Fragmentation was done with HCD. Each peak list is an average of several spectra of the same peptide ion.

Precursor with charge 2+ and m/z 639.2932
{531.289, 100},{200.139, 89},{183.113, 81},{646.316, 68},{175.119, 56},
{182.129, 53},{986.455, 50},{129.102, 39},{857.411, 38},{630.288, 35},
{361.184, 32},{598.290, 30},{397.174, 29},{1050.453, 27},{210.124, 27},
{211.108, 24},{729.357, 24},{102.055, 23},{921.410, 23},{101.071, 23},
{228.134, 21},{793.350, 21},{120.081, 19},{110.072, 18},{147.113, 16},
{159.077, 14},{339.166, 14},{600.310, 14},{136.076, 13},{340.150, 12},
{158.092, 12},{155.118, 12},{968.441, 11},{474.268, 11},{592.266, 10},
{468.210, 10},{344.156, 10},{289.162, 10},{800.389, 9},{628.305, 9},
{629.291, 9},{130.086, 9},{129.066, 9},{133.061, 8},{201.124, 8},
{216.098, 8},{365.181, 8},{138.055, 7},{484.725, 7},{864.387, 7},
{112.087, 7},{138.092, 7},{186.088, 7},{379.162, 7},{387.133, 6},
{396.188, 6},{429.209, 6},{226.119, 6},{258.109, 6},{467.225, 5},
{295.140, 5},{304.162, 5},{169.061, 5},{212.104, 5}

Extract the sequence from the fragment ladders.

The 2+ precursor ion, m/z 639.2932, has neutral mass 1276.572 Da.

Starting from water plus a proton (19.018), the y series reads from the C-terminus:
y1 175.119: +156.101 = R
y2 304.162: +129.043 = E
y3 361.184: +57.022 = G
y4 474.268: +113.084 = L/I
y5 531.289: +57.021 = G
y6 646.316: +115.027 = maybe D
y7 793.350: +147.034 = M(+15.99)
y8 864.387: +71.037 = A
y9 921.410: +57.023 = G
y10 1050.453: +129.043 = E
Intact peptide (MH+) less the final y ion: 227.13 = tentatively A + R, or L/I + N, or Q + V, order unknown

Result: [227.13]EGAM(ox)[115.027]GLGER, incomplete where a mass is shown. Leu and Ile weigh the same, so both are written L.

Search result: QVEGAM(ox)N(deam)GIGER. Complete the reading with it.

227.13: QV, 227.127 by calculation
115.027: N(deam), 115.027 by calculation
Total: 1276.572 Da calculated, 1276.572 Da from the precursor.

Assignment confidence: confident, 99%
Labelled peaks:
| m/z | ion |
|---|---|
| 175.12 | y1 |
| 304.16 | y2 |
| 361.18 | y3 |
| 474.27 | y4 |
| 531.29 | y5 |
| 646.32 | y6 |
| 793.35 | y7 |
| 864.39 | y8 |
| 921.41 | y9 |
| 1050.45 | y10 |
| 228.13 | b2 |
| 158.09 | y1-NH3 |
| 344.16 | y3-NH3 |
| 628.31 | y6-H2O |
| 629.29 | y6-NH3 |
| 729.36 | y7-CH4SO |
| 800.39 | y8-CH4SO |
| 857.41 | y9-CH4SO |
| 986.46 | y10-CH4SO |
| 210.12 | b2-H2O |
| 211.11 | b2-NH3 |
| 339.17 | b3-H2O |
| 340.15 | b3-NH3 |
| 396.19 | b4-H2O |
| 467.23 | b5-H2O |
| 468.21 | b5-NH3 |
| 101.07 | a1 |
| 200.14 | a2 |
| 630.29 | parent-H2O²⁺ |
| 129.07 | GA internal |
| 258.11 | EGA internal |
| 102.06 | imm E |
| 112.09 | imm R-NH3 |